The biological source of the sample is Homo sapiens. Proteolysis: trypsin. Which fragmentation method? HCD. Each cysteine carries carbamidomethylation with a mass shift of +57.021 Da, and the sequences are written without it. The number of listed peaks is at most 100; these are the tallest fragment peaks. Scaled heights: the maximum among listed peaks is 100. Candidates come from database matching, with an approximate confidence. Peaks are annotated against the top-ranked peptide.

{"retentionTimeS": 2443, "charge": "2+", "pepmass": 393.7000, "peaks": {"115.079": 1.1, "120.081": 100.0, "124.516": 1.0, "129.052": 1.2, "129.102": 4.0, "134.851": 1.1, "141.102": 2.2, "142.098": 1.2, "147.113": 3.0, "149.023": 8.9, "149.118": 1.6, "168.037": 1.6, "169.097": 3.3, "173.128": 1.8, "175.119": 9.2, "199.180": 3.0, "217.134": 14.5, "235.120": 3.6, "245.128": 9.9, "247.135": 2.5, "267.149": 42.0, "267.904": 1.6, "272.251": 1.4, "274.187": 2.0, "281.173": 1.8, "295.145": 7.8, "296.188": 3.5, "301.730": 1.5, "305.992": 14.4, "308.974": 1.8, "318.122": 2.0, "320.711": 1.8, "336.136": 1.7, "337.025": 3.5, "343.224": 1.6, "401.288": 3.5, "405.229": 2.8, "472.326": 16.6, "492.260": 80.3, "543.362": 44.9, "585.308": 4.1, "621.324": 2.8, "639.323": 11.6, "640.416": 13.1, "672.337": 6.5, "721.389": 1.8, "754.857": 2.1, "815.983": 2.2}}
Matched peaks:
  120.081 F immonium
  175.119 y1
  267.149 a2
  274.187 y2
  295.145 b2
  405.229 y3
  492.260 y4
  621.324 y5-H2O
  639.323 y5
Ranked matches:
- FFSMVR: confident
Mass error: -5.1 ppm; Observed mass: 785.385 Da; Residues the ladder does not order: none
Looks chimeric with: FPAAILR (2+), giving b2 245.128, y3 401.288, y4 472.326, y5 543.362, y6 640.416